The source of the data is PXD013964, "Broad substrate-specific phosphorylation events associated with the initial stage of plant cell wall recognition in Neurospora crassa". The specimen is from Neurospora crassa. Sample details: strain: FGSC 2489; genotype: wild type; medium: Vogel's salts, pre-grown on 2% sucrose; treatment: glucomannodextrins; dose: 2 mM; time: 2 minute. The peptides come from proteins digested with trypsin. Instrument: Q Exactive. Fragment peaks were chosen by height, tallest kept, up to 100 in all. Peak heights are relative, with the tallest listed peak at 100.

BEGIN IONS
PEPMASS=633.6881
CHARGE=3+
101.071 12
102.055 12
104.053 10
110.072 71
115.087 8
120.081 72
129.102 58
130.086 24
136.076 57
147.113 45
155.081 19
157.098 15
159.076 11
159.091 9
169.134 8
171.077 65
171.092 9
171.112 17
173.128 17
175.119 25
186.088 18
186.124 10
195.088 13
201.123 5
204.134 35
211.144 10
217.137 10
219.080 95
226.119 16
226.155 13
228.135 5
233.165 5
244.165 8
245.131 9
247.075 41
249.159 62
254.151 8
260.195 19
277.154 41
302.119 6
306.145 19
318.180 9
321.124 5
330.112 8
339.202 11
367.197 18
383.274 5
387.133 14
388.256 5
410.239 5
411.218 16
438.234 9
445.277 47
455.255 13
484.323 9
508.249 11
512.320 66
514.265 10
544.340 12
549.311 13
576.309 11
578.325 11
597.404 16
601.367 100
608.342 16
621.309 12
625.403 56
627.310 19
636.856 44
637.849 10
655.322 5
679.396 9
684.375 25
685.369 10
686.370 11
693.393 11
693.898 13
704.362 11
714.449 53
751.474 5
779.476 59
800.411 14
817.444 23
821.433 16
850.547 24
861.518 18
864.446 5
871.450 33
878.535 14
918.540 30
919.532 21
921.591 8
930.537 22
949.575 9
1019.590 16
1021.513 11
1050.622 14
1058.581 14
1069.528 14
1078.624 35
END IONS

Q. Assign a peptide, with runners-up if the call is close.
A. RLIEIPGVAEHGLFYGK - firm

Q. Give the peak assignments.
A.
120.081 immonium F
110.072 immonium H
512.320 b4
779.476 b7
129.102 y1-H2O
136.076 immonium Y
625.403 b5
147.113 y1
636.856 b12++
1078.624 b10
204.134 y2
684.375 y6
130.086 y1-NH3
850.547 a8
367.197 y3
861.518 b8-NH3
821.433 y7
608.342 b11++
411.218 y7++
597.404 a5
878.535 b8
1050.622 a10
693.898 b13++ M+1
102.055 immonium E
1021.513 y9
693.393 b13++
186.124 y2-H2O
685.369 y13-H2O++
514.265 y4
484.323 a4
949.575 b9
318.180 int(GLF)
254.151 int(PGV)
921.591 a9
228.135 int(GVA)
383.274 b3

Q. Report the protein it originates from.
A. Ribose-5-phosphate isomerase (ppm-3, V5IM49), residues 313 to 329.

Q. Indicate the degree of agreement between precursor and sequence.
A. Using the theoretical m/z of 633.6877, one obtains an error of +0.6 ppm.

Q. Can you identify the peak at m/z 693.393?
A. Ion b13++ is the peak at m/z 693.393: the first 13 residues (RLIEIPGVAEHGL), charge 2+.